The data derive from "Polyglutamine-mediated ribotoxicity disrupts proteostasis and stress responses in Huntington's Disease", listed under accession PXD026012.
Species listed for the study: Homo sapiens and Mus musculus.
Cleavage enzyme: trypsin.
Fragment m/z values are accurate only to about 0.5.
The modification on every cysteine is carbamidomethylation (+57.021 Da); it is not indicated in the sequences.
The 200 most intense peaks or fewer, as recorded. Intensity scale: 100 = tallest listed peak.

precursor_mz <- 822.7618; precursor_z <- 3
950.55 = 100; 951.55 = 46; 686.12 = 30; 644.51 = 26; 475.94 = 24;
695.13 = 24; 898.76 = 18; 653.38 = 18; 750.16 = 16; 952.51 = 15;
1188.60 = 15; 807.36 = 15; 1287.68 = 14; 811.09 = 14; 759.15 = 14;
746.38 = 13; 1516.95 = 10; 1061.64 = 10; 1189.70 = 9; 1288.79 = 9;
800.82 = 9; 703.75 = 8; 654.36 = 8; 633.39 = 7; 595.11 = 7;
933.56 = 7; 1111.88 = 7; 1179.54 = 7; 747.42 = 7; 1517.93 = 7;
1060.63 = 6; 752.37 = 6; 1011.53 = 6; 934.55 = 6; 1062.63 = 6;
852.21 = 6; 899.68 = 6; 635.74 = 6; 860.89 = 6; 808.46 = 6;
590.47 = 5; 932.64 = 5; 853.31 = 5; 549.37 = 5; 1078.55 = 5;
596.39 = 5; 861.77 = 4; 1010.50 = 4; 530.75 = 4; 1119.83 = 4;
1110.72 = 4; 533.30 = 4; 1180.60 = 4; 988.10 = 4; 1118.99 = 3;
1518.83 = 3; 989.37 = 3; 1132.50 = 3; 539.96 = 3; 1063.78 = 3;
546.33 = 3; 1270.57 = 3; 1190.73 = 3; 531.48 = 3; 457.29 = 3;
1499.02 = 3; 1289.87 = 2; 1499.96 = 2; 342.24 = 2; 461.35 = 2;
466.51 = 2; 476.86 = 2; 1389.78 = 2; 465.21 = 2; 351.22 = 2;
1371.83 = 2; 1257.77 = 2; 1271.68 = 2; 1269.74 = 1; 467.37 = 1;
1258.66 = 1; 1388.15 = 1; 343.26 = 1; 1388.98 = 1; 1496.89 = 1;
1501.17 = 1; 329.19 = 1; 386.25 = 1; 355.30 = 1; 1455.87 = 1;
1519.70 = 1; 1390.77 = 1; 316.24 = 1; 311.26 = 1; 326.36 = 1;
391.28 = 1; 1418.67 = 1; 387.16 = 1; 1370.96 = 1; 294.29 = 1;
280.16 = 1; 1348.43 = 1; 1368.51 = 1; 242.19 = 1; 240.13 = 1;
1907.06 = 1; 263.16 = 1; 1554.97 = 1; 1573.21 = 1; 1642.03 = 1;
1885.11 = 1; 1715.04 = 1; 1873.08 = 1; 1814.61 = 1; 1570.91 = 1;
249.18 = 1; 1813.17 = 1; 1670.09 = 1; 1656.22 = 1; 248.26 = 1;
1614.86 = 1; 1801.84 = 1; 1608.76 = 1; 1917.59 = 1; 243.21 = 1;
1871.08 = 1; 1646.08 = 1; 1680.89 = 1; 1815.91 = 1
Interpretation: no confident match
Neutral mass: 2465.264 Da